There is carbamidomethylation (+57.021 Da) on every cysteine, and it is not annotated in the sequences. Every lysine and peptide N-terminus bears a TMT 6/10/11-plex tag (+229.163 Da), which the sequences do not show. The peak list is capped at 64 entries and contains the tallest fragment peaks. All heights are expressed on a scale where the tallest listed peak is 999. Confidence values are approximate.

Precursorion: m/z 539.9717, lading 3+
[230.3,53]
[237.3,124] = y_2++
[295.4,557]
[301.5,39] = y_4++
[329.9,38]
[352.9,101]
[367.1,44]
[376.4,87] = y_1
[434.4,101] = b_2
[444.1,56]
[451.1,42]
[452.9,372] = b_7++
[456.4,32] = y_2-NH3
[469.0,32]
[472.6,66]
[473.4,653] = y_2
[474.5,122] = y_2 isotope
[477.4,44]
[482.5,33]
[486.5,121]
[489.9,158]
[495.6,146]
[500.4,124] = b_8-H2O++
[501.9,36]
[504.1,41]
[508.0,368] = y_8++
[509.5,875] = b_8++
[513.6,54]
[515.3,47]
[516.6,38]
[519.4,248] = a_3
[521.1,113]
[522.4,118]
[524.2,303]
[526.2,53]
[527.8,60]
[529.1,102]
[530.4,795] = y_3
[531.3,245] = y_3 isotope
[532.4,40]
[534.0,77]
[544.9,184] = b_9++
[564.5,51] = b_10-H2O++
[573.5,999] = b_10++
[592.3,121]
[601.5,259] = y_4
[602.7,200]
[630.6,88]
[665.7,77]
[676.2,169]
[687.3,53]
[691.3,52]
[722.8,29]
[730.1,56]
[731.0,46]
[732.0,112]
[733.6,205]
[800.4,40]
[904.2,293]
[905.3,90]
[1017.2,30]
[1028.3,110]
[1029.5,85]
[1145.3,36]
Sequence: GFP[Oxidation]GQDGLAGPK, probability 0.70
Observed mass: 1616.893 Da

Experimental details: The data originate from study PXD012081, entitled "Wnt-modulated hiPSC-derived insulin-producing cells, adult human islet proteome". The sample was prepared from Homo sapiens. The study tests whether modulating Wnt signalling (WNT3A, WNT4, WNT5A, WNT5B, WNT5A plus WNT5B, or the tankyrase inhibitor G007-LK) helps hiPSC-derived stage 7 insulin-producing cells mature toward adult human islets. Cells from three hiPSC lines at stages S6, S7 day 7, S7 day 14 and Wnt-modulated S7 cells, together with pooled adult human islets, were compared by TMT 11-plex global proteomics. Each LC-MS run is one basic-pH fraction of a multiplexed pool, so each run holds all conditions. Experimental condition: run type: fraction series; material: hiPSC-derived pancreatic endocrine cells and adult pancreatic islets (mixed in TMT pool); extract: basic pH reversed-phase peptide fraction. The proteins underwent trypsin digestion. Acquisition: CID on Orbitrap Fusion. Fragments were measured at unit resolution, so match them within 0.5 m/z.